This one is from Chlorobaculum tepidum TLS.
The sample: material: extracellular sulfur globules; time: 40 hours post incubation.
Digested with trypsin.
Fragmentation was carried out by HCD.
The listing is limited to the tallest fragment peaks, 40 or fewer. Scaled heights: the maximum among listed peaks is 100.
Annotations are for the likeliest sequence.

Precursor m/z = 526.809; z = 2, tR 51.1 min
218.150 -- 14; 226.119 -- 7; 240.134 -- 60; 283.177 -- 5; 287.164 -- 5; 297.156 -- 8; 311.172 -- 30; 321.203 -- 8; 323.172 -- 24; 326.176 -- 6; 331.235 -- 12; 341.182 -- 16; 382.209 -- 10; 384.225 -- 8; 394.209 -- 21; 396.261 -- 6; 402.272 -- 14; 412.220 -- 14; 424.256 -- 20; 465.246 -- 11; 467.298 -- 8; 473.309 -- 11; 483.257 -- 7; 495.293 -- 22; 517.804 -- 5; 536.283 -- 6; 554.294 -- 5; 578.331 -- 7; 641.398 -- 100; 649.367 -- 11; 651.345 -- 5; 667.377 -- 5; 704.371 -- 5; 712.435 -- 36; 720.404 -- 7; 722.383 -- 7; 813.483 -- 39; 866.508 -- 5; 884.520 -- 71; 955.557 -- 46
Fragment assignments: 218.150 = y2; 331.235 = y3; 402.272 = y4; 473.309 = y5; 641.398 = y7; 321.203 = y7^2+; 712.435 = y8; 813.483 = y9; 884.520 = y10; 955.557 = y11; 240.134 = b3; 341.182 = b4; 412.220 = b5; 651.345 = b8; 722.383 = b9; 866.508 = y10-18; 323.172 = b4-18; 394.209 = b5-18; 704.371 = b9-18; 384.225 = a5; 517.804 = precursor-18^2+; 311.172 = int. APAA; 424.256 = int. PAAAL; 495.293 = int. PAAALA
Candidate peptides:
  PAATAPAAALAK (prob. 0.99)
Modified residues: none; Monoisotopic mass: 1051.6026 Da; Bonds covered: 9 of 11; Source protein: Helicase HerA central domain-containing protein (CT1094, Q8KDF6)